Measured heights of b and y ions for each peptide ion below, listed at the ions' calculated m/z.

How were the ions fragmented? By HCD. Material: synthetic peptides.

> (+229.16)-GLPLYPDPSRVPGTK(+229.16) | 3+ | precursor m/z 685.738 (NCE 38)
287.19 9 b1
316.20 1 y4++
376.28 2 y1
400.28 20 b2
487.30 1 y7++
497.33 2 b3
534.34 2 y3
535.83 100 y8++
610.41 9 b4
631.40 16 y4
641.87 2 y10++
663.37 2 b10++
723.40 2 y11++
730.47 4 y5
773.48 8 b5
828.47 7 y13++
985.56 14 b7
1070.65 2 y8
1282.73 1 y10

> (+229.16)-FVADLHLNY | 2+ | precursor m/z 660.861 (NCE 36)
296.12 2 y2
377.24 5 b1
456.76 27 b6++
476.31 6 b2
513.30 4 b7++
546.27 2 y4
547.34 5 b3
570.32 3 b8++
659.35 1 y5
662.37 100 b4
775.46 98 b5
912.51 5 b6

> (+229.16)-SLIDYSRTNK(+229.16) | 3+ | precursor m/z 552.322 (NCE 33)
296.19 1 y3++
317.20 4 b1
374.24 2 y4++
376.28 5 y1
417.75 1 y5++
430.29 5 b2
490.32 6 y2
499.29 100 y6++
532.80 5 b7++
543.37 5 b3
556.80 2 y7++
591.37 12 y3
613.34 3 y8++
640.35 2 b9++
658.40 42 b4
669.88 3 y9++
821.46 2 b5
908.49 1 b6

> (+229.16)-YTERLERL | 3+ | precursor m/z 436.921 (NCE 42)
132.10 11 y1
288.20 27 y2
343.72 8 y5++
390.22 43 b4++
393.23 87 b1
408.24 5 y6++
417.25 100 y3
446.76 9 b5++
458.76 9 y7++
494.28 60 b2
511.28 35 b6++
530.33 47 y4
623.32 31 b3